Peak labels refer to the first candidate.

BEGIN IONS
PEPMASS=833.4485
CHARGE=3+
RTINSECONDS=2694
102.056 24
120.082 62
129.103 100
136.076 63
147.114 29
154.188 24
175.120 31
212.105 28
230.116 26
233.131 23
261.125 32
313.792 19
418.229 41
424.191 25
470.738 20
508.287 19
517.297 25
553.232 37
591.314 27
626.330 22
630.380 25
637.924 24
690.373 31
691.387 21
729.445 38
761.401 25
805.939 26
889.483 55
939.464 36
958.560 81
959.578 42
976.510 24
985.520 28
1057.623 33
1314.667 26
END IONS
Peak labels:
147.114 → y1
418.229 → y4
517.297 → y5
630.380 → y6
729.445 → y7
958.560 → y9
1057.623 → y10
889.483 → b8
129.103 → y1-H2O
553.232 → PYYE internal
102.056 → imm E
120.082 → imm F
136.076 → imm Y
Peptide matches:
1. AQKVDFSIPYYEVTQVLVVGDK [90%]
Theoretical neutral mass: 2497.3104 Da
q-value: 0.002
Source protein: Amino acid ABC transporter substrate-binding protein (C3Y92_06655, A0A4P6HIF3)
Residues: 102-123
Observed mass: 2497.324 Da

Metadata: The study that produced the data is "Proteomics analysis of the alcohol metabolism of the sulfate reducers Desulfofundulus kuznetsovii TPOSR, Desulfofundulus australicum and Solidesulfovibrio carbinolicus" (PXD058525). Cleaved with trypsin. MS2 spectra: HCD, acquired on Orbitrap Exploris 480.